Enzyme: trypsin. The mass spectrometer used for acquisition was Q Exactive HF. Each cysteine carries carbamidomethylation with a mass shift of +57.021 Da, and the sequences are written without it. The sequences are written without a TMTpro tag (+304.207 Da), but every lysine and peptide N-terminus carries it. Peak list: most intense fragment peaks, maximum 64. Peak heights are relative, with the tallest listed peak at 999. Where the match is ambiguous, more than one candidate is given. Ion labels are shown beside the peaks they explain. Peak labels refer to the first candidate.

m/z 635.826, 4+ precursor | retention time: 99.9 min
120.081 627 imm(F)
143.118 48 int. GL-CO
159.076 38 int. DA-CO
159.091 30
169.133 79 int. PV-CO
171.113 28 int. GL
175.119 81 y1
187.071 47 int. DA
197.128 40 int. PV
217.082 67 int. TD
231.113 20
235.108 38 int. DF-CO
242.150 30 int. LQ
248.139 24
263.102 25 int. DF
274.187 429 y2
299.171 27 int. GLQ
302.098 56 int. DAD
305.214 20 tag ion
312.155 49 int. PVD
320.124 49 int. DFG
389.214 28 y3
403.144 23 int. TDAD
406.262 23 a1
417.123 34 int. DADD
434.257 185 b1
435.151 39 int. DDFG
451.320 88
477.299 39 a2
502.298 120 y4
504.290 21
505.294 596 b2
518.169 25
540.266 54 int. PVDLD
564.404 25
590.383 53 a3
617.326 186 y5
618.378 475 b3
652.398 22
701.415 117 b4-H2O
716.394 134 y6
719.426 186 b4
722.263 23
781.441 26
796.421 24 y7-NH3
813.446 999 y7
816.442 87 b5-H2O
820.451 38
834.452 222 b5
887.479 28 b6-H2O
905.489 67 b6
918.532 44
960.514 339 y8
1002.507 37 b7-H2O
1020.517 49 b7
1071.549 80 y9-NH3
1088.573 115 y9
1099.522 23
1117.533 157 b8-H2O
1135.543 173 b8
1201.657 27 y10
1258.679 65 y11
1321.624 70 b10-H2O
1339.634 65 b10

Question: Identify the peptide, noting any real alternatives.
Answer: EALTDADDFGLQFPVDLDVR 0.99